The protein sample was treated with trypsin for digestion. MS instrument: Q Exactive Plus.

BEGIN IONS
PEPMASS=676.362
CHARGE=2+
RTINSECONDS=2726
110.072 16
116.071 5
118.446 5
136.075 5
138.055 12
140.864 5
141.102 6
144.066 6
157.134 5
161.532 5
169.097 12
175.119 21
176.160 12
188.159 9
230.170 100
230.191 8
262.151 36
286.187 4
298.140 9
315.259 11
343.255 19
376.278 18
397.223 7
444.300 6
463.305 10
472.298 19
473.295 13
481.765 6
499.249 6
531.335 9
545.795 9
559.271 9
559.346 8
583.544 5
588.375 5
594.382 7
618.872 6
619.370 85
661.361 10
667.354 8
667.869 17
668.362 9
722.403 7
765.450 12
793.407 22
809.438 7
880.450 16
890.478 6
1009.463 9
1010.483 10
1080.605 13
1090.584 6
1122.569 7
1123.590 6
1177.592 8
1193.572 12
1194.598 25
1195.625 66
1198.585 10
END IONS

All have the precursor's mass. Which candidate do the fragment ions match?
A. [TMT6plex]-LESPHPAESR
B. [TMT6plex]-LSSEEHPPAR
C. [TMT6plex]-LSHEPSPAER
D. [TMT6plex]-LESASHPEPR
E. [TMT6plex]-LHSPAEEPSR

[TMT6plex]-LESPHPAESR, labeled A. Matched b and y ions stand at 11 for A, 4 for B, 5 for C, 6 for D and 7 for E.

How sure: 98%
Fragment assignments:
110.072,imm. H
175.119,y1
230.170,cleaved tag
262.151,y2
298.140,int(PAE)
315.259,a1
343.255,b1
397.223,b5++
444.300,a2
472.298,b2
531.335,a3
545.795,b8++
667.354,precursor-H2O++
793.407,y7
890.478,b6
1009.463,y9
1090.584,b8
1177.592,b9